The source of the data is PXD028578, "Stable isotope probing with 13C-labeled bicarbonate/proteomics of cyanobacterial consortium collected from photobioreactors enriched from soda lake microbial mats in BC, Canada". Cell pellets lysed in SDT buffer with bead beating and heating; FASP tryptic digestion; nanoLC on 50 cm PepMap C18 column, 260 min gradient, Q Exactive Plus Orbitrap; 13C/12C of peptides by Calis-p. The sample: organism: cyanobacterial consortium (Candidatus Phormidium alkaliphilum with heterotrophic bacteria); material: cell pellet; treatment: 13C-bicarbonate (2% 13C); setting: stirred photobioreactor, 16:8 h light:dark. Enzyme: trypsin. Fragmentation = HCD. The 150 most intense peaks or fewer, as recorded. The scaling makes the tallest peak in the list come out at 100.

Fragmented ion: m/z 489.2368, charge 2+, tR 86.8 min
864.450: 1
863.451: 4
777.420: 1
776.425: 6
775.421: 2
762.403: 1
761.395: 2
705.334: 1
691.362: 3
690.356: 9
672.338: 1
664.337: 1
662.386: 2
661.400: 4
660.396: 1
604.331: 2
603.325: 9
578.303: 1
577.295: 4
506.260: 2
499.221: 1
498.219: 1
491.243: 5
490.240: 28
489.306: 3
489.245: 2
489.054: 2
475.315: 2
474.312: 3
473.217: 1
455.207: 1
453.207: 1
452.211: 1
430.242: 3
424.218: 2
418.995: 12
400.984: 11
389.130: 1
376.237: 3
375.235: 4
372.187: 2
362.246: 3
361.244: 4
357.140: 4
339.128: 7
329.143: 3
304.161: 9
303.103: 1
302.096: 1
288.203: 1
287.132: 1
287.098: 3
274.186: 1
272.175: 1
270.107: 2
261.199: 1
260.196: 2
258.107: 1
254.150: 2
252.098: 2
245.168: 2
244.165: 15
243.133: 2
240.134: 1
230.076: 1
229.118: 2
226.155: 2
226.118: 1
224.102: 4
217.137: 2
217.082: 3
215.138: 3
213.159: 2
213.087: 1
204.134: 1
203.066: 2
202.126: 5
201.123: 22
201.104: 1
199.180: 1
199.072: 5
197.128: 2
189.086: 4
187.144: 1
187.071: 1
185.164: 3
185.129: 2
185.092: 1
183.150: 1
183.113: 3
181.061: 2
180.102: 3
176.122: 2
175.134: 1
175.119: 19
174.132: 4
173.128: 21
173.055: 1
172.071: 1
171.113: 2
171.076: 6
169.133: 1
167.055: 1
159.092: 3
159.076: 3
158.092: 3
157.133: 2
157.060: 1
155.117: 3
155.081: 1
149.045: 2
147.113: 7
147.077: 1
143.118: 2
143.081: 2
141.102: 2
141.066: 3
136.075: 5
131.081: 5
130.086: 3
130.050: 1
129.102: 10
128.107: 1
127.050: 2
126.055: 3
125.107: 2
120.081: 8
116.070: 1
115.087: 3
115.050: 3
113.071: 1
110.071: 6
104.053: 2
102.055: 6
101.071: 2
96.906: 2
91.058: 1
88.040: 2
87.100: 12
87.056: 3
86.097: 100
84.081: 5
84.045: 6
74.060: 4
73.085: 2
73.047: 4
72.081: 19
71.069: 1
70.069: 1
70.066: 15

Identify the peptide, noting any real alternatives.
  ESASLWER (secure, 99%)

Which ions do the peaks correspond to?
175.12 y1, 304.16 y2, 603.33 y4, 690.36 y5, 761.40 y6, 217.08 b2, 158.09 y1-NH3, 287.13 y2-NH3, 473.22 y3-NH3, 199.07 b2-H2O, 270.11 b3-H2O, 357.14 b4-H2O, 102.06 a1, 189.09 a2, 84.05 Imm-E-H2O, 86.10 Imm-L/I, 159.09 Imm-W, 87.10 Imm-L/I+i, 176.12 y1+i, 604.33 y4+i, 691.36 y5+i, 762.40 y6+i

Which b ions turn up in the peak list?
b2.